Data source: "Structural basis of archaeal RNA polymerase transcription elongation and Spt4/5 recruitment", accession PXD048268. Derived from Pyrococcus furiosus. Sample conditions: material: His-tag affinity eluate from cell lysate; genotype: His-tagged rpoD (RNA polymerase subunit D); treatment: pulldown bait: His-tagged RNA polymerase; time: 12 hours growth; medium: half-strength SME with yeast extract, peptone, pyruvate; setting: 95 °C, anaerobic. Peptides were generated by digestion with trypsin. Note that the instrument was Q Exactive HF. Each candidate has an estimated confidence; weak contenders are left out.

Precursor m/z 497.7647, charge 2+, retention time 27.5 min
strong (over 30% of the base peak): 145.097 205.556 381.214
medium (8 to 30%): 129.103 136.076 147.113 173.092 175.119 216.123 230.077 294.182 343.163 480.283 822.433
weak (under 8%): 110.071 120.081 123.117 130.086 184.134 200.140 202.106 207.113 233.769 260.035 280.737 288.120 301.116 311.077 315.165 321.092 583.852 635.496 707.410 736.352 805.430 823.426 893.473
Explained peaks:
120.081  Imm-F
129.103  y1-18
130.086  y1-17
145.097  a2
147.113  y1
173.092  b2
230.077  internal DN
288.120  b3
294.182  y2
301.116  internal ADN
343.163  internal DNI
381.214  y3
480.283  y4
707.410  y6
822.433  y7
893.473  y8
Ranking:
1) TADNIVSFK, 99%
Elemental formula: C44H71N11O15
Monoisotopic mass: 993.5131 Da
Intensity explained: 72%
Cleavages seen: 7 of 8
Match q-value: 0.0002
From protein: Glutamine synthetase (glnA, Q05907)
Organism: Pyrococcus furiosus
Precursor neutral mass: 993.515 Da
Residues whose order the peaks leave open: N4-I5